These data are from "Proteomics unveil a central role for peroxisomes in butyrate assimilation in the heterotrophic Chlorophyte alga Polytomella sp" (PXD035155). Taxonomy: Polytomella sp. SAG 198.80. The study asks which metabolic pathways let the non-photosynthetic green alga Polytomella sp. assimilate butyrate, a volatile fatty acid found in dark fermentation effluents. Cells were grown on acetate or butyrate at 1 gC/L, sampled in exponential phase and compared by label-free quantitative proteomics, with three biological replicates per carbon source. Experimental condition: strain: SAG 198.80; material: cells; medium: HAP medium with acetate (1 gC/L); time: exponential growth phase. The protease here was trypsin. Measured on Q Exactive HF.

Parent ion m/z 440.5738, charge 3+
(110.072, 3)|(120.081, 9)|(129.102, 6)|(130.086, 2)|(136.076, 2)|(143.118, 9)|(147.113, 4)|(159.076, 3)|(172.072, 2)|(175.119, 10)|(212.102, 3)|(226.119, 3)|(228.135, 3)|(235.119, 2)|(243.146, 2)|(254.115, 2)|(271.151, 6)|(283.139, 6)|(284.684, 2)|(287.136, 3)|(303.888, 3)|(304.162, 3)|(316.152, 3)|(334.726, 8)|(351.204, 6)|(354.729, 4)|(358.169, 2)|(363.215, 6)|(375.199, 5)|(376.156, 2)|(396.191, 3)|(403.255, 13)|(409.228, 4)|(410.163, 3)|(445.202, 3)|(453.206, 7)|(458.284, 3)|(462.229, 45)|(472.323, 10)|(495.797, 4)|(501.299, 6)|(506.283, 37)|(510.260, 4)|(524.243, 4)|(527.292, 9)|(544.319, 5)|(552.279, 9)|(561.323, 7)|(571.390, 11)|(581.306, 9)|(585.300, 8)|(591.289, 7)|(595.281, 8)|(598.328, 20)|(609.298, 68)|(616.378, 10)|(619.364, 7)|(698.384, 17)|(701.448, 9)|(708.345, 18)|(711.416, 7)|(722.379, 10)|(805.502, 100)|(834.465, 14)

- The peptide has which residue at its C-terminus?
  Arginine, symbol R.

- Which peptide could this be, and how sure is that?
  KNLNGAIFSAER
Match probability: 99%

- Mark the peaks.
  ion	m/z
imm F	120.081
y1	175.119
b2-17	226.119
b2	243.146
y2-17	287.136
y2	304.162
y3-17	358.169
y3	375.199
y4-17	445.202
y4	462.229
b5-17	510.260
b5	527.292
b6-17	581.306
y5-18	591.289
b6	598.328
y5	609.298
b7	711.416
y6	722.379

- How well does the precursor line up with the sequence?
  The theoretical m/z is 440.5737, which gives an error of +0.2 ppm.

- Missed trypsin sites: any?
  Yes; the enzyme missed 1, after K1.

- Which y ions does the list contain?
  y1, y2, y3, y4, y5 and y6.